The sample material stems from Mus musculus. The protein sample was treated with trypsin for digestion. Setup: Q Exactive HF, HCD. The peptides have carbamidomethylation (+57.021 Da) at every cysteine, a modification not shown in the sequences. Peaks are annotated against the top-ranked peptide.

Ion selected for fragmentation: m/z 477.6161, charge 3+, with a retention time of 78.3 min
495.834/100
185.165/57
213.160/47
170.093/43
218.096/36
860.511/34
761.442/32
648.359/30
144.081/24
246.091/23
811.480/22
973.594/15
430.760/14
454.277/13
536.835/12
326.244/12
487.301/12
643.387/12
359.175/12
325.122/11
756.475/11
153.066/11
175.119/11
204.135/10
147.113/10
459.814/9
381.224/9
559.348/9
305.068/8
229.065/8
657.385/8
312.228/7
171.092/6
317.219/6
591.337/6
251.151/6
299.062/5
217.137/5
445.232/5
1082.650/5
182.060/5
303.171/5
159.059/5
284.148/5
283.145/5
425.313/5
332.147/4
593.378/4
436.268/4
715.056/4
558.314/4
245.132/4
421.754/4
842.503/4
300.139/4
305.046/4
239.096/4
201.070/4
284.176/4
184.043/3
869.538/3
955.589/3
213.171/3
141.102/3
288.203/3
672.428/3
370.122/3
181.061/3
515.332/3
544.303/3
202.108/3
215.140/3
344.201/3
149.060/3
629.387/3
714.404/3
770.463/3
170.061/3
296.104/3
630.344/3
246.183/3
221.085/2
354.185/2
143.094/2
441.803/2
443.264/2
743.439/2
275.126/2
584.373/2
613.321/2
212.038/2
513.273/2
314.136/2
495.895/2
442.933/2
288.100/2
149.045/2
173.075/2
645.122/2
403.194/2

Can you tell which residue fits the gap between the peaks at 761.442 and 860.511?
The spacing comes out at 99.069. That corresponds to valine (V), residue mass 99.068.

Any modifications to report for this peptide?
None to report.

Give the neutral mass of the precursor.
Take the m/z, subtract 1.00728, multiply what remains by 3, and you get 1429.826 Da.

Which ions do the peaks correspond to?
147.113 -> y1 +K, 204.135 -> y2 +G, 317.219 -> y3 +L, 454.277 -> y4 +H, 591.337 -> y5 +H, 648.359 -> y6 +G, 761.442 -> y7 +L, 381.224 -> y7^2, 860.511 -> y8 +V, 430.760 -> y8^2, 973.594 -> y9 +I, 487.301 -> y9^2, 536.835 -> y10^2 +V, 593.378 -> y11^2 +I, 246.091 -> b2 +NM, 359.175 -> b3 +I, 436.268 -> y4-H2O, 229.065 -> b2-NH3, 218.096 -> a2, 312.228 -> internal VIV, 326.244 -> internal IVI, 332.147 -> internal GHH, 344.201 -> internal MIV, 425.313 -> internal IVIV, 445.232 -> internal LGHH

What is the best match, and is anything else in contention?
NMIVIVLGHHLGK 0.99

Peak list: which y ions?
y1, y2, y3, y4, y5, y6, y7, y8, y9, y10 and y11.

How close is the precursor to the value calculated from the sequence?
The computed m/z is 477.6149; the error is therefore +2.6 ppm.